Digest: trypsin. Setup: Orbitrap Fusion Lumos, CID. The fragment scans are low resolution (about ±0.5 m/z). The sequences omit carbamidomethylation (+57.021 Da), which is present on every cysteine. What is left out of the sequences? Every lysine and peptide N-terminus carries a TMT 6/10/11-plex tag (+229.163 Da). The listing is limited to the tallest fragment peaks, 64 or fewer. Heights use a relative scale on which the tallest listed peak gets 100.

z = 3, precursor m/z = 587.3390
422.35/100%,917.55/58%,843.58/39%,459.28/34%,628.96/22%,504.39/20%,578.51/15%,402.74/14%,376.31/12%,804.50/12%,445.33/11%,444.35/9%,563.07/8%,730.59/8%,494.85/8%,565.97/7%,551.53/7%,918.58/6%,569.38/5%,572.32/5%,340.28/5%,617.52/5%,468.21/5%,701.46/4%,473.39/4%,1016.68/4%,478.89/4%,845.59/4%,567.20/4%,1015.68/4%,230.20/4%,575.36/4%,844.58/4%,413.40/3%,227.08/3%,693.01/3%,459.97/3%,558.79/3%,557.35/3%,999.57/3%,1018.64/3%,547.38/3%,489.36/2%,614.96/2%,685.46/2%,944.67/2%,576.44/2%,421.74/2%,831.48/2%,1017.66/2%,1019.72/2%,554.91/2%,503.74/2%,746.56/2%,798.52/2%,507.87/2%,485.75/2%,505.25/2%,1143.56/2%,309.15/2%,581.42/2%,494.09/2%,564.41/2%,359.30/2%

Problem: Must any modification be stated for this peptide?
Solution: Yes, report oxidation on M3.

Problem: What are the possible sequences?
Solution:
- AVM(+15.99)EQIPEIQK (prob. 0.99)

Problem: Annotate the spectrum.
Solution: {"376.31": "y1", "504.39": "y2", "617.52": "y3", "746.56": "y4", "843.58": "y5", "422.35": "y5 2+", "478.89": "y6 2+", "730.59": "y10 2+", "547.38": "b3", "804.50": "b5", "402.74": "b5 2+", "917.55": "b6", "459.28": "b6 2+", "1143.56": "b8", "572.32": "b8 2+", "628.96": "b9 2+", "693.01": "b10 2+", "505.25": "y2 M+1", "844.58": "y5 M+1", "918.58": "b6 M+1"}

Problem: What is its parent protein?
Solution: Exportin-5 (XPO5, Q9HAV4), residues 1113 to 1123.

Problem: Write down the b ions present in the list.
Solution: b3, b5, b6, b8, b9 and b10.

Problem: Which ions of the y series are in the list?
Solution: y1, y2, y3, y4, y5, y6 and y10.